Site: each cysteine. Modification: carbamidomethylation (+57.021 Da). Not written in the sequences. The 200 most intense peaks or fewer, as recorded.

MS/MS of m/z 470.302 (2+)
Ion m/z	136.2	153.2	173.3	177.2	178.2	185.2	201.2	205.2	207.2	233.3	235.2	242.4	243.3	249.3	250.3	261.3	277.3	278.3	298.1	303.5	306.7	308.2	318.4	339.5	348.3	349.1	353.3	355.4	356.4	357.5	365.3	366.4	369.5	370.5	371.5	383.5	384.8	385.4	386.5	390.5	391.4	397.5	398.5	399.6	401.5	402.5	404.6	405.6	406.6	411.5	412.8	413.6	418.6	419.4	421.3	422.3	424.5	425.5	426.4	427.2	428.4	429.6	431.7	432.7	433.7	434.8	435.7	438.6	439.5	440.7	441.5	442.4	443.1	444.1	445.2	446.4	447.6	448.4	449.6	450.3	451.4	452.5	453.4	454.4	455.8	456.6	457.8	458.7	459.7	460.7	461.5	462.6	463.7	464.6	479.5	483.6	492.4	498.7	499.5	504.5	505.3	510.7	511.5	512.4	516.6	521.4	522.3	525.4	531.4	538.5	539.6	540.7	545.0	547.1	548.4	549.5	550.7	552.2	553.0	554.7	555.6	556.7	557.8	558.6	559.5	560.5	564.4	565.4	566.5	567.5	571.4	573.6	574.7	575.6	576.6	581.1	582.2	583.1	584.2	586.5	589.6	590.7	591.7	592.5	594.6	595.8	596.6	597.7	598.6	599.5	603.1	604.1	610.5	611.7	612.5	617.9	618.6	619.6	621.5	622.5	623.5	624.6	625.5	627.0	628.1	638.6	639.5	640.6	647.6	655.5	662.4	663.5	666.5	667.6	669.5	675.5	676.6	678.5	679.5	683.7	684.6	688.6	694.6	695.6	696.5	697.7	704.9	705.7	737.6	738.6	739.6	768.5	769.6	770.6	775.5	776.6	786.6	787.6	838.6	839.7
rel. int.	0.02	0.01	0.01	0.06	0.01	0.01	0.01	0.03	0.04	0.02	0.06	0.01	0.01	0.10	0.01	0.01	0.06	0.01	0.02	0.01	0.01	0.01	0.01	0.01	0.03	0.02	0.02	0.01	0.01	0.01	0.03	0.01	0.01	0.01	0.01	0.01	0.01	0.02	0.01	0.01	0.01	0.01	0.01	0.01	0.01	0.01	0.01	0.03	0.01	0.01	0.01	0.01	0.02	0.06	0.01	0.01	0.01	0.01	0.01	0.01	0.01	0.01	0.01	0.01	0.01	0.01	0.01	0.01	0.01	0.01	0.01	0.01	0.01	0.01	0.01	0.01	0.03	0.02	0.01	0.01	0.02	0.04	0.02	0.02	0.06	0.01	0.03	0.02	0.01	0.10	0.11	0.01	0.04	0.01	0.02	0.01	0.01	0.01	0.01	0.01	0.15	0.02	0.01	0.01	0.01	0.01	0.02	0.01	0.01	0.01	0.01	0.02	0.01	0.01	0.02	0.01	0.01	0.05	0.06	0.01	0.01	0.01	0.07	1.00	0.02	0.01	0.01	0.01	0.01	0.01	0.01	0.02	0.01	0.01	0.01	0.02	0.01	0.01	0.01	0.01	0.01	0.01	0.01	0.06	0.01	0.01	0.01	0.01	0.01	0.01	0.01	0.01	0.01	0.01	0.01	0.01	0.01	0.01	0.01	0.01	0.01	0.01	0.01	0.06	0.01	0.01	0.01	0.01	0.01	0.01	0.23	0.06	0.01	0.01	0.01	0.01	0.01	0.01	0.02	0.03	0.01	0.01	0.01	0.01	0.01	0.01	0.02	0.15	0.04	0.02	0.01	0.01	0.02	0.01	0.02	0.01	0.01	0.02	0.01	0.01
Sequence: AYILNLVK[+6.0201]
Conf.: 99%
Mods: a heavy SILAC label on K8
Precursor neutral mass: 938.589 Da
Residues whose order the peaks leave open: A1-Y2, L4-N5, L6-K8
Matched peaks: 207.2 a2 | 348.3 b3 | 365.3 y3 | 366.4 y3+i | 461.5 parent-H2O^2 | 592.5 y5 | 705.7 y6

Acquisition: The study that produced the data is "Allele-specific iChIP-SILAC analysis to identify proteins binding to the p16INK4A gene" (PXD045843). Source species: Homo sapiens. The proteins were cleaved with trypsin. Acquired on LTQ Orbitrap Velos with CID. Fragment m/z values are accurate only to about 0.5.